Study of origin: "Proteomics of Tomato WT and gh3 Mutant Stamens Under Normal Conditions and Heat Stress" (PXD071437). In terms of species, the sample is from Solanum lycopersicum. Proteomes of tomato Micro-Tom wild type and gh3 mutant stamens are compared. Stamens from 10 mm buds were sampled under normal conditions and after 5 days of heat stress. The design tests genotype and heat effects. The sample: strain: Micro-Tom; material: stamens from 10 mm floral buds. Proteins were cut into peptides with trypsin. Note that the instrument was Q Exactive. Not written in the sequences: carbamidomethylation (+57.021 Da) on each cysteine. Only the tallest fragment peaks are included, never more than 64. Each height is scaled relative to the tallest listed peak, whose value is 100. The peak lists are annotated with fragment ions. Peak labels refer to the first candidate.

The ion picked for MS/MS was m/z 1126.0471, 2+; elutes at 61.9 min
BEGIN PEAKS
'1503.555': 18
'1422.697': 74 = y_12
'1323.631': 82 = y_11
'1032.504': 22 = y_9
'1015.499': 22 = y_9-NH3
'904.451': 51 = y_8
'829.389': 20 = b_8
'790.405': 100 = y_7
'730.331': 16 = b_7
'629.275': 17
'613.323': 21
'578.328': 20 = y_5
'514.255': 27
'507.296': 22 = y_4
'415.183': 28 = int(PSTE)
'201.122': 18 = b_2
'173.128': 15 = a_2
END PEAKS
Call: TVDPSTEVVYQQNPDANFVK
Reliability: very likely
Calculated monoisotopic mass: 2250.0804 Da; Precursor mass error: -0.4 ppm; Matched intensity: 86%; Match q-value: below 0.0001; Protein match: Beta-glucosidase (LOC101256554, A0A3Q7J0Z8); Measured neutral mass: 2250.080 Da; Order not fixed by the main ion series: T1-V2, D3-E7, Y10-Q11, P14-D15, N17-K20